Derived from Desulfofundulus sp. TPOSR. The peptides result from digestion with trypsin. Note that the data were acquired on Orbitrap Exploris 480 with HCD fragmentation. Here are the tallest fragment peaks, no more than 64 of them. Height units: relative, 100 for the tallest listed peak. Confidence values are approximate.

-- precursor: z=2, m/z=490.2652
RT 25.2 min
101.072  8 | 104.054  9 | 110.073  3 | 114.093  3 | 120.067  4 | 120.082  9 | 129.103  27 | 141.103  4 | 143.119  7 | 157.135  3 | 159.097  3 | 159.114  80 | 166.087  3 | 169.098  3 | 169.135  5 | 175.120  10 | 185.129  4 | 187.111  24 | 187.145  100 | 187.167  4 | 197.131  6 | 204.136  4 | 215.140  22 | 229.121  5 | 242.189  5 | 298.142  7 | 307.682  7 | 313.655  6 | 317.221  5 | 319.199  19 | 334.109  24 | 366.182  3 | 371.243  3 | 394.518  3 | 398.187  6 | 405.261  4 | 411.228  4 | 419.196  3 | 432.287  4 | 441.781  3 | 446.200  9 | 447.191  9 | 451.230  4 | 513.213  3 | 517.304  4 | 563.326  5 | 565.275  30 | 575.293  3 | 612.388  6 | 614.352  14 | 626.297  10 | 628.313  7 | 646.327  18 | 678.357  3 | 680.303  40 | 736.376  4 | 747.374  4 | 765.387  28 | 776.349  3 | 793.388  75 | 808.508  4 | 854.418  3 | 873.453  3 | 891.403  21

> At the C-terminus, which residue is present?
Threonine [T].

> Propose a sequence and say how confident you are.
TLSDMIKAT [99%]

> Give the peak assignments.
Imm-M: 104.054
y1: 120.067
a2: 187.145
b2-H2O: 197.131
b2: 215.140
y3: 319.199
internal SDM: 334.109
y4: 432.287
internal LSDM: 447.191
y5: 563.326
y6: 678.357
y7-H2O: 747.374
y7: 765.387

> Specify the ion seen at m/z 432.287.
That's y4 at m/z 432.287, in other words the last 4 residues (IKAT), charge 1+.

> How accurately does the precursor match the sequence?
The deviation from the calculated m/z of 490.2601 is +10.5 ppm.